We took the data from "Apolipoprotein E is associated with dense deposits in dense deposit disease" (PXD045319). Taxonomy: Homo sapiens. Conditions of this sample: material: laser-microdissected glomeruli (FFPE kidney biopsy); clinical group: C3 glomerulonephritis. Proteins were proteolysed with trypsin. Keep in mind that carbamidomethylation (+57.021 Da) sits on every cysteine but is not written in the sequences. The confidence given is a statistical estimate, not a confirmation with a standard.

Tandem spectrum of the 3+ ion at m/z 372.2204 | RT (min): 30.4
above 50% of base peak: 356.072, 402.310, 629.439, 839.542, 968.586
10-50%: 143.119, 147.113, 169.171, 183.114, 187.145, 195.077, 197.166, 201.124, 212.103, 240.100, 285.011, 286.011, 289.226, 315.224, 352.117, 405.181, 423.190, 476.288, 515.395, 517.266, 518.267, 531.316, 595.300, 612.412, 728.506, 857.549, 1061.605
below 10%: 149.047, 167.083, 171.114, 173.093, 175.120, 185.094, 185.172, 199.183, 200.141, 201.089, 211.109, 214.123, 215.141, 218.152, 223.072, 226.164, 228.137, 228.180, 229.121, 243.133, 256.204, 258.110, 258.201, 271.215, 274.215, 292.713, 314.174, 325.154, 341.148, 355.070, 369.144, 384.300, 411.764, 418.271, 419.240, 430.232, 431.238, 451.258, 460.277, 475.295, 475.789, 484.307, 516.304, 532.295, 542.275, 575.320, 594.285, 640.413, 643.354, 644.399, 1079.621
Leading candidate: EQEVNILK(me)K - 0.80; alternatively EQEVNILKK(me) - 0.10
Positional isomers that this scan does not fully resolve.
Protein: Myosin-9 (MYH9, P35579); Position in protein: 1166-1174; Protein's organism: Homo sapiens
Ions assigned for the first candidate: 147.113 y1, 240.100 b2-H2O, 258.110 b2, 258.201 y4++, 271.215 y2-H2O, 289.226 y2, 315.224 y5++, 369.144 b3-H2O, 384.300 y3-H2O, 402.310 y3, 484.307 y8-H2O++, 515.395 y4, 612.412 y5-NH3, 629.439 y5, 728.506 y6, 839.542 y7-H2O, 857.549 y7, 968.586 y8-NH3